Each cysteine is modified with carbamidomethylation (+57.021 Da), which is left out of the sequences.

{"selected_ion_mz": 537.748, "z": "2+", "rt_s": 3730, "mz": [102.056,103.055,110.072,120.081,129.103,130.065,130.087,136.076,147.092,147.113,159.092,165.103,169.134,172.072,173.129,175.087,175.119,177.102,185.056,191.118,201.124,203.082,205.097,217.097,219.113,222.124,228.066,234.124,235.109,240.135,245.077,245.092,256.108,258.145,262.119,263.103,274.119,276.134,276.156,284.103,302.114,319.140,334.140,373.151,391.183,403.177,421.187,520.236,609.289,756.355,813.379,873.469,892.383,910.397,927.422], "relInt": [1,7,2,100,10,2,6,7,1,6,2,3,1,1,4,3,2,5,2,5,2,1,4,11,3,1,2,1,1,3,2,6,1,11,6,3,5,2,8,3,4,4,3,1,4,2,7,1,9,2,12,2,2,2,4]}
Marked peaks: 102.056 [Imm-E] | 120.081 [Imm-F] | 129.103 [y1-H2O] | 130.087 [y1-NH3] | 147.113 [y1] | 172.072 [int(NG)] | 177.102 [int(GF-CO)] | 191.118 [int(FA-CO)] | 205.097 [int(GF)] | 219.113 [int(FA)] | 234.124 [a2] | 235.109 [int(FD-CO)] | 245.077 [int(DE)] | 245.092 [b2-NH3] | 258.145 [y2-H2O] | 262.119 [b2] | 263.103 [int(FD)] | 276.134 [int(GFA)] | 276.156 [y2] | 302.114 [b3-NH3] | 319.140 [b3] | 334.140 [int(AFD)] | 391.183 [y3] | 520.236 [y4-H2O] | 609.289 [y5] | 756.355 [y6] | 813.379 [y7] | 910.397 [y8-NH3] | 927.422 [y8]
Likeliest peptide: FNGFAFDEK
P(correct): 99%
Close rivals: none found
Elemental formula: C51H67N11O15; Calculated monoisotopic mass: 1073.4818 Da; Explained intensity: 75%; Protein match: Bm8921 (Bm8921, A0A0J9XNK3); Residues: 187-195; Taxon: Brugia malayi

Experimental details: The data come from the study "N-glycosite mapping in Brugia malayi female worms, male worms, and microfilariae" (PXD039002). The sample under study is from Brugia malayi. Sample details: material: microfilariae; time: microfilariae; treatment: PNGase F deglycosylation in 18O water; extract: total tryptic peptides (no enrichment). Digest: trypsin. The peptide ions were fragmented by HCD; the mass spectrometer was Q Exactive.